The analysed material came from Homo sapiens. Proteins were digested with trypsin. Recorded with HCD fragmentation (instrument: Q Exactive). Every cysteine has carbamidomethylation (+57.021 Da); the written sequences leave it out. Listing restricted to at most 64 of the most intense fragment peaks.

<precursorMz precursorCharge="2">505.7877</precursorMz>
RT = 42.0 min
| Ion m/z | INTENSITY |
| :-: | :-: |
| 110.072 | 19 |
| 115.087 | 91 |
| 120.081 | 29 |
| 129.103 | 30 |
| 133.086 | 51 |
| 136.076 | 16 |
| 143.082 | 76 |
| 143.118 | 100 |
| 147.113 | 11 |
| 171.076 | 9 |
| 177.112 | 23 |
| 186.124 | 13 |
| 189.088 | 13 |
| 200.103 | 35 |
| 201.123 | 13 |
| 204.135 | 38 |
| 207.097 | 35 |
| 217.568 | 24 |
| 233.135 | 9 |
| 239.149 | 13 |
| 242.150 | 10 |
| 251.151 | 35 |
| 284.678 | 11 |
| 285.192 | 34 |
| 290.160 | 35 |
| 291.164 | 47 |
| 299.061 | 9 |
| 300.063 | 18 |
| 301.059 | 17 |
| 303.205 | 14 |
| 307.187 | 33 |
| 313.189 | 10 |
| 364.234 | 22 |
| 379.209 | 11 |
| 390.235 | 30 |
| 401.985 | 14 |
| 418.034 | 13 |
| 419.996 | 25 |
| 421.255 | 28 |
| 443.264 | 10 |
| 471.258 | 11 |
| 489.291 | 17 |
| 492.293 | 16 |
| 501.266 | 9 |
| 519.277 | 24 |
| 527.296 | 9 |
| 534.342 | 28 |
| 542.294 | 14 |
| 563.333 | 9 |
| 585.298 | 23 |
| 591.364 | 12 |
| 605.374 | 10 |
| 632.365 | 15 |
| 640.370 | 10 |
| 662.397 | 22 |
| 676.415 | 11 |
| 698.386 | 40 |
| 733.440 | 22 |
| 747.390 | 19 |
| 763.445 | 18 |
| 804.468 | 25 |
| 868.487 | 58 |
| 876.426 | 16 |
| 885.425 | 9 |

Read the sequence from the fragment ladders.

For precursor m/z 505.7877 and charge 2+: neutral mass 1009.561 Da.

y ladder from the C-terminus, baseline water + proton = 19.018:
y2 207.097: +188.079 = a gap (could be G + M, or S + T, in either order)
y 585.298: +378.201 = a gap of unknown composition
y 698.386: +113.088 = L/I
y 868.487: +170.101 = a gap (could be A + V, or G + L/I, in either order)
Delta (MH+ - last y): 142.08 = perhaps A + A

b series | from N-terminus | start H+ (1.007):
b2 143.082: +142.075 = perhaps A + A
b3 200.103: +57.021 = G
b4 313.189: +113.086 = L/I
b6 563.333: +250.144 = a gap (could be H + L/I, in either order)
b7 676.415: +113.082 = L/I
b8 733.440: +57.025 = G
b9 804.468: +71.028 = A
What is left from the last b ion to MH+ less water: 188.09 = a gap (could be S + T, in either order)

From b 563.333, y 585.298 and the neutral mass: 137.06 = H

The steps fix <gap 142.075>GLLHLGA<gap 188.079>, where a mass stands for residues that they leave open. Read L as L or I.

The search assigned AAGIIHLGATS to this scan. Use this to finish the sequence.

Gap 142.075 -> AA (142.074)
Gap 188.079 -> TS (188.080)
The whole peptide comes to 1009.556 Da, against 1009.561 measured.

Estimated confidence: 0.99
Peak labels:
mz,ion
207.097,y2
585.298,y6
698.386,y7
868.487,y9
143.082,b2
200.103,b3
313.189,b4
563.333,b6
676.415,b7
733.440,b8
804.468,b9
189.088,y2-H2O
115.087,a2
285.192,a4
242.150,internal AGI
364.234,internal IIH
379.209,internal HLGA
421.255,internal GIIH
110.072,immonium H